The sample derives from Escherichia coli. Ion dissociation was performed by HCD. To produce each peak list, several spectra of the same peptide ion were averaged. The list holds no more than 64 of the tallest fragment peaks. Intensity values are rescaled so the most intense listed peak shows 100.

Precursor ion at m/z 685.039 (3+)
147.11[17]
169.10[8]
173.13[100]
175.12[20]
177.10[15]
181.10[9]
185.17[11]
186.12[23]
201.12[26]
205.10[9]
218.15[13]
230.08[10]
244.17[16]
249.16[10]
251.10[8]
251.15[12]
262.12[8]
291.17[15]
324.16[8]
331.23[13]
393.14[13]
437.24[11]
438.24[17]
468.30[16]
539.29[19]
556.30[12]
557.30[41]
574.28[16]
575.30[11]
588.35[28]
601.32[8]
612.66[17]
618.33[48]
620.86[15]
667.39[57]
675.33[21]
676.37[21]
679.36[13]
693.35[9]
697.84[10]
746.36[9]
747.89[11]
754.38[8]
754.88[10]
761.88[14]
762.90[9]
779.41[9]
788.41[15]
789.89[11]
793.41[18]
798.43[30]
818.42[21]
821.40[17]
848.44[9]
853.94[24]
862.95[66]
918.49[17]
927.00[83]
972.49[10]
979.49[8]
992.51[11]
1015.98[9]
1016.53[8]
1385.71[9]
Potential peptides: {"TVKEAIRMGSEVFHHLAK": "90%"}
Modified residues: none | Explained intensity: 42% | From protein: Enolase (eno, P0A6P9) | Taxon: Escherichia coli | Residues the ladder does not order: T1-V2, I6-H14
Fragment ions:
  173.13 a2
  927.00 y16++
  862.95 y15++
  618.33 y16+++
  798.43 y14++
  201.12 b2
  853.94 y15-H2O++
  793.41 b14++
  918.49 b16++
  147.11 y1
  468.30 y4
  679.36 parent-NH3+++
  218.15 y2
  331.23 y3
  251.15 internal-HL
  762.90 y13++